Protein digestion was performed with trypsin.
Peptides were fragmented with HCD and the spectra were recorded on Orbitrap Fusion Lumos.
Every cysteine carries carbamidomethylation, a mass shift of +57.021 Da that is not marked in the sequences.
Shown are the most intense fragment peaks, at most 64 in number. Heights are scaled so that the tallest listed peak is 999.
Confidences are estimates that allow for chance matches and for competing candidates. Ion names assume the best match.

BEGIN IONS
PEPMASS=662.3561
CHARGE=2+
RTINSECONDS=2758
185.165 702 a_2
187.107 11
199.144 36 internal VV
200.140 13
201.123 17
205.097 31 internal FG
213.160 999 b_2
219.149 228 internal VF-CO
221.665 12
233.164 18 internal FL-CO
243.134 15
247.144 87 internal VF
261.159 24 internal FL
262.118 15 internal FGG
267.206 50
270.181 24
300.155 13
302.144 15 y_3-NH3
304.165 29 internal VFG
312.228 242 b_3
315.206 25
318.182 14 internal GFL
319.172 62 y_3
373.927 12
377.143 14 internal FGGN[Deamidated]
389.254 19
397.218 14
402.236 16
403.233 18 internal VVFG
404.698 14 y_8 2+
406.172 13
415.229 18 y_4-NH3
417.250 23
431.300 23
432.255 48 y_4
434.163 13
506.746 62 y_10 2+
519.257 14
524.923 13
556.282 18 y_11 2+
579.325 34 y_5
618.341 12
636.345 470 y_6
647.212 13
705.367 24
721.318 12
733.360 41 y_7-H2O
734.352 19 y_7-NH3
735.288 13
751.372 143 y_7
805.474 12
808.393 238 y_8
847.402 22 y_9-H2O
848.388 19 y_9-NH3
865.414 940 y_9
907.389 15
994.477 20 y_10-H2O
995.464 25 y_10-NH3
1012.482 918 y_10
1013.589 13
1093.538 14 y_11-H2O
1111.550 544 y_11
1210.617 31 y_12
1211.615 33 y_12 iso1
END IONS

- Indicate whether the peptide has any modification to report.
  Yes, the peptide is modified: deamidation on N7.

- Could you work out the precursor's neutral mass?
  Mass (neutral) 1322.698 Da, computed as (m/z − 1.00728) × 2.

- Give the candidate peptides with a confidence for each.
  * IVVFGGN[Deamidated]GFLGSR, confident

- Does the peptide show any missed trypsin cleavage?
  Zero missed sites.